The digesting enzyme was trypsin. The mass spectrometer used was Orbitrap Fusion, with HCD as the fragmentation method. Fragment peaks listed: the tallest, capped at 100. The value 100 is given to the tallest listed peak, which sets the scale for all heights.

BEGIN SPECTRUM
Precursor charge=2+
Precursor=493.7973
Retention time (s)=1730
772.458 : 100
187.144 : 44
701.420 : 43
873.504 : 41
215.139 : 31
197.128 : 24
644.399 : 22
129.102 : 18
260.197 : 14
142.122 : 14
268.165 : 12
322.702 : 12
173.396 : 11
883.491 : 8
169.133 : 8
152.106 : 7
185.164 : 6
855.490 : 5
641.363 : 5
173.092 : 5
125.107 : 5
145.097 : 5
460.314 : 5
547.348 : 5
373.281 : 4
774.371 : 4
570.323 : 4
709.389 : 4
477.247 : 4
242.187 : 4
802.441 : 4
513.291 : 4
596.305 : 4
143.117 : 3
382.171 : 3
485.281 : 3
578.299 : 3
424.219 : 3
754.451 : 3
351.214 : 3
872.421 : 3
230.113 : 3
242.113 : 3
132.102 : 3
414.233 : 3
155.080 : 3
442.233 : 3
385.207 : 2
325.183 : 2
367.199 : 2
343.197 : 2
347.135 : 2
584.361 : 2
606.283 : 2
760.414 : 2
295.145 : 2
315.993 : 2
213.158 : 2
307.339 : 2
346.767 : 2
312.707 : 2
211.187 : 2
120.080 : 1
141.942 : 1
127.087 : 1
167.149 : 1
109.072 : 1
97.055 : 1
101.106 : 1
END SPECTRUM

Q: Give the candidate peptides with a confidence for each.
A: LTAGPSSLKL (0.99)

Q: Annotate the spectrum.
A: imm K (101.11), int(GP-CO) (127.09), y1 (132.10), int(TA-CO) (145.10), int(GP) (155.08), int(TA) (173.09), a2 (187.14), b2-H2O (197.13), b2 (215.14), int(TAG) (230.11), int(GPS) (242.11), y2-H2O (242.19), y2 (260.20), b3-H2O (268.17), y6++ (322.70), b4-H2O (325.18), b4 (343.20), y7++ (351.21), y3 (373.28), int(PSSL) (385.21), y4 (460.31), precursor-NH3++ (485.28), y5 (547.35), b7-H2O (596.31), y6 (644.40), y7 (701.42), b8-H2O (709.39), y8-H2O (754.45), y8 (772.46), b9 (855.49), y9 (873.50)

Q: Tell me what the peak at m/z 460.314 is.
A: Ion: y4. m/z: 460.314. Corresponds to the last 4 residues (SLKL), charge 1+.